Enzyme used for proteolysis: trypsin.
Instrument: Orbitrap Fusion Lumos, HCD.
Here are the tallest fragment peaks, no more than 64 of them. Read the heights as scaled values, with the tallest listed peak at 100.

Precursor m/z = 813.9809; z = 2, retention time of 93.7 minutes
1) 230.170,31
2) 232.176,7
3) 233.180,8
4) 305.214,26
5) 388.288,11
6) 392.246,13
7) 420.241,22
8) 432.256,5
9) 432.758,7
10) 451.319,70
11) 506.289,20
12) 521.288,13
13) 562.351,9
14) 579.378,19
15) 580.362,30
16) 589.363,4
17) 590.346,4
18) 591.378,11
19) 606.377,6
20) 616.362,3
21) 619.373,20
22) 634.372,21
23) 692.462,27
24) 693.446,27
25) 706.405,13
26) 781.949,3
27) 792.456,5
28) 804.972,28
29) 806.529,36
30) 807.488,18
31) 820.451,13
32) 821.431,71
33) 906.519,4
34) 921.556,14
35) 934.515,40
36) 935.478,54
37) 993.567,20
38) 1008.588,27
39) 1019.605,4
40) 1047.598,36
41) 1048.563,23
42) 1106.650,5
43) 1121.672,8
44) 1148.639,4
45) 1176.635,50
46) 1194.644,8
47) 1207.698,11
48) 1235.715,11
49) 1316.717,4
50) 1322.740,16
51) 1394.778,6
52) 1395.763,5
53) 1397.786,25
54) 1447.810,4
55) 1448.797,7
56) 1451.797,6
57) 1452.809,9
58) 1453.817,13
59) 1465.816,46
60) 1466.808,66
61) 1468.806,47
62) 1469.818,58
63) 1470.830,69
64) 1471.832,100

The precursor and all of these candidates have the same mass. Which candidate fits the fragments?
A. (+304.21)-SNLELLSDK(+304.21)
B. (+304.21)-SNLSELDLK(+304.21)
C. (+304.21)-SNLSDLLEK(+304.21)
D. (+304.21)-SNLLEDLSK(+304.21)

It is C, (+304.21)-SNLSDLLEK(+304.21). Matched fragment ions of the b and y series: 8 for A, 10 for B, 16 for C and 8 for D.

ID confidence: near certain
Fragment matches: 821.431 = b5; 451.319 = y1; 1176.635 = b8; 934.515 = b6; 1047.598 = b7; 806.529 = y4; 580.362 = y2; 804.972 = parent-H2O 2+; 693.446 = y3; 1008.588 = y6; 305.214 = cleaved tag; 506.289 = b2; 619.373 = b3; 921.556 = y5; 706.405 = b4; 392.246 = b1; 1235.715 = y8; 591.378 = a3; 562.351 = y2-H2O; 1121.672 = y7; 1148.639 = a8; 1019.605 = a7; 906.519 = a6